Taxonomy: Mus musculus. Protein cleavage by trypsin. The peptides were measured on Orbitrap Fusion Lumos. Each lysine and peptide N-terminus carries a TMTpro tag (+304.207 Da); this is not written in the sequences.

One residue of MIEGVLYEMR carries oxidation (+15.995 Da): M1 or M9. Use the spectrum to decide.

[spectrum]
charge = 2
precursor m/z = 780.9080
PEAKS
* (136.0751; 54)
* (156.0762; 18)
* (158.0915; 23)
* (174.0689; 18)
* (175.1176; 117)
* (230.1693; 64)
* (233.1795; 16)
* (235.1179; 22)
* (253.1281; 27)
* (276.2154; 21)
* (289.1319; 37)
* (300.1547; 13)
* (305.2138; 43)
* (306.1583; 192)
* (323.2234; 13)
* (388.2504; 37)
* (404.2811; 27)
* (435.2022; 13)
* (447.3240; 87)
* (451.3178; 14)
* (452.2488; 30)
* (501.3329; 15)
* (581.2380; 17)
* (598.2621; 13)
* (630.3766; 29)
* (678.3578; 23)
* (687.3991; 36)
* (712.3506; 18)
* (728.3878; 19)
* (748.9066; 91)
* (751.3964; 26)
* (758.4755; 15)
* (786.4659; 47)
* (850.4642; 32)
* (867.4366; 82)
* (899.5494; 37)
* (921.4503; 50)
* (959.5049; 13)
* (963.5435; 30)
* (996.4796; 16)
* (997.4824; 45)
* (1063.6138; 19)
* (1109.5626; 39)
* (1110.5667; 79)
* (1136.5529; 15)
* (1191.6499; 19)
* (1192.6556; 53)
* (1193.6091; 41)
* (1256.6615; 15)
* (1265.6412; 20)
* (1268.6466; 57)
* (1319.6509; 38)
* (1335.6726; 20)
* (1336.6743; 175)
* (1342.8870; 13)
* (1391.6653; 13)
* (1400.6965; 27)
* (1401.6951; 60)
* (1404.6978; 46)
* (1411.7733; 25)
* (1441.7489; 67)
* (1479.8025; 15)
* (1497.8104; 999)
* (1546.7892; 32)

The assignment to M1 agrees with y2+ at 306.1583, y7+ at 867.4366 and y9+ at 1109.5626, while the assignment to M9 does not. M1 bears the modification, and the peptide is M[Oxidation]IEGVLYEMR.

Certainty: confident
Explained peaks: 175.12 is y1+ +R | 306.16 is y2+ +M | 435.20 is y3+ +E | 598.26 is y4+ +Y | 867.44 is y7+ +GVL | 996.48 is y8+ +E | 1109.56 is y9+ +I | 452.25 is b1+ +M[Oxidation] | 751.40 is b4+ +IEG | 850.46 is b5+ +V | 963.54 is b6+ +L | 158.09 is y1-NH3+ | 289.13 is y2-NH3+ | 581.24 is y4-NH3+ | 501.33 is b2-CH4SO+ | 630.38 is b3-CH4SO+ | 687.40 is b4-CH4SO+ | 786.47 is b5-CH4SO+ | 899.55 is b6-CH4SO+ | 1191.65 is b8-CH4SO+ | 748.91 is precursor-CH4SO++ | 300.15 is internal-IEG | 136.08 is immonium Y | 305.21 is cleaved tag